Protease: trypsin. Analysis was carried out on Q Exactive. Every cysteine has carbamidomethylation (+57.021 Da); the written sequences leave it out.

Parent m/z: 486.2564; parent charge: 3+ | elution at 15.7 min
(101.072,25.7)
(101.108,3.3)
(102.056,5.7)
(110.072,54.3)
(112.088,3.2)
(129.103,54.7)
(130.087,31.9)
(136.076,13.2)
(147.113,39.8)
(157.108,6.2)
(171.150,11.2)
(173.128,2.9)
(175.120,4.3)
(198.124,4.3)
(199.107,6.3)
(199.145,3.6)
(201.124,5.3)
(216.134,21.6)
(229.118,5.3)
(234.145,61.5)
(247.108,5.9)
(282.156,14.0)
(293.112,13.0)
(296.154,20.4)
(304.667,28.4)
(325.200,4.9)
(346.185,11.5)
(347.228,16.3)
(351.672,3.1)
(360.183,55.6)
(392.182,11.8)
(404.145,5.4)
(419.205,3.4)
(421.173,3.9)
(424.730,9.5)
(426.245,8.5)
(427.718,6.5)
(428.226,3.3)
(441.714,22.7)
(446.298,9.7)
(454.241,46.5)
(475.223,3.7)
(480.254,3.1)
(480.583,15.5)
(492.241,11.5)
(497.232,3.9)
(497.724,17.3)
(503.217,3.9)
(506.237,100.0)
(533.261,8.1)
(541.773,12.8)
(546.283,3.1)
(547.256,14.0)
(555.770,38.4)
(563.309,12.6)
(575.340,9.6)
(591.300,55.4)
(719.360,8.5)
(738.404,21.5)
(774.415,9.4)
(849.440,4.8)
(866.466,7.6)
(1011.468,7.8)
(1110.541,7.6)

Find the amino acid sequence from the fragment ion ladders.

The precursor, m/z 486.2564 with charge state 3+, has neutral mass 1455.747 Da.

y ladder as read from the C-terminus, with water plus a proton (19.018) as the base:
y1 147.113: +128.095 = K
y2 234.145: +87.032 = S
y3 347.228: +113.083 = L/I
y4 446.298: +99.070 = V
y5 575.340: +129.042 = E
y6 738.404: +163.064 = Y
y7 866.466: +128.062 = Q
Taking the last y ion from MH+ leaves 590.29 = a gap (residues unknown)

Here is the b series, read from the N-terminus and starting from a proton (1.007):
b? 325.200: +324.193 = a gap (residues unknown)
b? 454.241: +129.041 = E
b? 591.300: +137.059 = H
b? 719.360: +128.060 = Q
b? 1011.468: +292.108 = a gap, perhaps E + Y
b? 1110.541: +99.073 = V
From the final b ion to the full peptide (MH+, water subtracted): 328.20 = a gap (residues unknown)

Putting the steps together: <324.193>EHQYEVLSK. This is not a full sequence. Any L could be I.

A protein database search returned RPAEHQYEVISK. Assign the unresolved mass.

RPA weighs 324.191, for the gap of 324.193.
Peptide mass: 1455.747 Da (calculated).

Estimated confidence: 0.99
Fragment annotation:
ion	m/z
y1 +K	147.113
y2 +S	234.145
y3 +I	347.228
y4 +V	446.298
y5 +E	575.340
y6 +Y	738.404
y7 +Q	866.466
b3 +RPA	325.200
b4 +E	454.241
b5 +H	591.300
b5^2+	296.154
b6 +Q	719.360
b6^2+	360.183
b7^2+ +Y	441.714
b8 +E	1011.468
b8^2+	506.237
b9 +V	1110.541
b9^2+	555.770
y1-H2O	129.103
y1-NH3	130.087
y2-H2O	216.134
y7-NH3	849.440
y7-H2O^2+	424.730
b6-NH3^2+	351.672
b8-H2O^2+	497.232
b8-NH3^2+	497.724
b9-NH3^2+	547.256
a4	426.245
a5	563.309
precursor-H2O^3+	480.254
precursor-NH3^3+	480.583
IS-CO internal	173.128
IS internal	201.124
EV internal	229.118
YE internal	293.112
YEV internal	392.182
QYE internal	421.173
Q immonium	101.072
K immonium	101.108
E immonium	102.056
H immonium	110.072
R-NH3 immonium	112.088
Y immonium	136.076